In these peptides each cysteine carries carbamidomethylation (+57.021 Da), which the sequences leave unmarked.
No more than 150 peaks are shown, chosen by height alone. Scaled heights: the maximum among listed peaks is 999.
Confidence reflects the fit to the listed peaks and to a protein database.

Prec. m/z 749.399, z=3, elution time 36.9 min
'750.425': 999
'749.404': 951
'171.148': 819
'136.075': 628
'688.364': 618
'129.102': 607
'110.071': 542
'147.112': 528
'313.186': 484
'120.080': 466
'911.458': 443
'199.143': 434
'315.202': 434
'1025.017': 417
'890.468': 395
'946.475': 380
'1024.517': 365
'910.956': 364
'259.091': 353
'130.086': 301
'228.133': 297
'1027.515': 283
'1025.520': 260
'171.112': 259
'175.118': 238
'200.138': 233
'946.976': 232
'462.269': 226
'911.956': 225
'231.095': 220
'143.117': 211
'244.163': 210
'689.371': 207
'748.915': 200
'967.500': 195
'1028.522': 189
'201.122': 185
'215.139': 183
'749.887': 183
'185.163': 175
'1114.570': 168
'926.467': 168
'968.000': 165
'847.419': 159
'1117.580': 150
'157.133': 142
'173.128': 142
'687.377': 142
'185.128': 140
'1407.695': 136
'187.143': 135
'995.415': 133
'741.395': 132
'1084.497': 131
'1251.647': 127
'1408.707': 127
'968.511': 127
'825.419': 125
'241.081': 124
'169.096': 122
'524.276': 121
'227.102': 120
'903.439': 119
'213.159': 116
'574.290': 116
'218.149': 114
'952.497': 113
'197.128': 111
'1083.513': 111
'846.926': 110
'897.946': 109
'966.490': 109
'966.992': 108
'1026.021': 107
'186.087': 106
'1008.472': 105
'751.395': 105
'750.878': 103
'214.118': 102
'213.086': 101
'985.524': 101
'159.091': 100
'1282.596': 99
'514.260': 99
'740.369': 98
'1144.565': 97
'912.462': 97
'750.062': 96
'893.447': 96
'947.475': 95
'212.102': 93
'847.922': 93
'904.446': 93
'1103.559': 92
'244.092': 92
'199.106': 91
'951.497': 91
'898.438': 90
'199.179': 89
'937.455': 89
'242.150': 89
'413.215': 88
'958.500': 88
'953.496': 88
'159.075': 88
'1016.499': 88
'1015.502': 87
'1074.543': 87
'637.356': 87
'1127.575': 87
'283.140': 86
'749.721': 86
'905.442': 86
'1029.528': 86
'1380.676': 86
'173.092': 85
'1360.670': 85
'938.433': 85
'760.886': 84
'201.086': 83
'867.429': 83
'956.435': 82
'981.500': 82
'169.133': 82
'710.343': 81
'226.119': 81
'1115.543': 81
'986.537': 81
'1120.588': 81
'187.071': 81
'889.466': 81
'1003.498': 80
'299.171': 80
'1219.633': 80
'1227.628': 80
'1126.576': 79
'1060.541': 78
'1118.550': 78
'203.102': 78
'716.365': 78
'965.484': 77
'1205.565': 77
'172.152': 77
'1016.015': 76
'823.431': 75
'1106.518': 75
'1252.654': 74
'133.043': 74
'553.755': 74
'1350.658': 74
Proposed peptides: no peptide assigned

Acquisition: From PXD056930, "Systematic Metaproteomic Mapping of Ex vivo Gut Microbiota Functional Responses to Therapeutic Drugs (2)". Recorded for this sample: organism: human gut metagenome; material: feces (ex vivo cultured gut microbiota). Peptides were generated by digestion with trypsin. MS2 spectra: HCD, acquired on Orbitrap Exploris 480.